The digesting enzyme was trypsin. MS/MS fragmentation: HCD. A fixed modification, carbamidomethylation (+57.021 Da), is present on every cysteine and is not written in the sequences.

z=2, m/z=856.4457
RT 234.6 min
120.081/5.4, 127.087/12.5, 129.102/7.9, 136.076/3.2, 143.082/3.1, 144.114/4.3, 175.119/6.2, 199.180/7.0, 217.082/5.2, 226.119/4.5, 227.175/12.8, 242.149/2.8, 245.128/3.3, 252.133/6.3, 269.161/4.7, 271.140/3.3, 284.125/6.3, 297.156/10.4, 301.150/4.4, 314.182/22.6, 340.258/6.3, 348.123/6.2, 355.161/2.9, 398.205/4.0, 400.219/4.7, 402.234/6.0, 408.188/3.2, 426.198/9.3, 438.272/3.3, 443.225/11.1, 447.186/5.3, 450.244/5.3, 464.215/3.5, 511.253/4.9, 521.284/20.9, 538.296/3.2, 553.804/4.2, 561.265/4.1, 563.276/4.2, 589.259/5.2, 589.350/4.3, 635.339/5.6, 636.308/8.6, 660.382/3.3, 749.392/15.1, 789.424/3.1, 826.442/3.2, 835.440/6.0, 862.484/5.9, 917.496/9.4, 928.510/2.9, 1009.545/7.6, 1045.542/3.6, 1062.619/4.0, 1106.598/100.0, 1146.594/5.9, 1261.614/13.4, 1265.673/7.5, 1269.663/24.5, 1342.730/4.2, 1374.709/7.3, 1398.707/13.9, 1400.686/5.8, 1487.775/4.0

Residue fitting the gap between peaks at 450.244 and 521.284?
gap=71.040; residue=alanine (A); residue mass=71.037

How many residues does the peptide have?
The peptide is 14 residues long.

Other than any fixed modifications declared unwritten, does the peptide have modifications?
Yes. Modification(s): carbamylation on the N-terminus.

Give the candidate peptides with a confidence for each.
[Carbamyl]-AAKEYPFILDAFQR, near certain, 99%

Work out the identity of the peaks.
y1	175.119
y3	450.244
y4	521.284
y5	636.308
y6	749.392
y7	862.484
y8	1009.545
y9	1106.598
y9++	553.804
y10	1269.663
y10++	635.339
y11	1398.707
b3	314.182
b4	443.225
b3-NH3	297.156
b4-NH3	426.198
b5-NH3	589.259
internal-IL-CO	199.180
internal-IL	227.175
internal-PF	245.128
imm F	120.081
imm Y	136.076

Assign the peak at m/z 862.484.
mz=862.484; ion=y7; description=the last 7 residues (ILDAFQR), charge 1+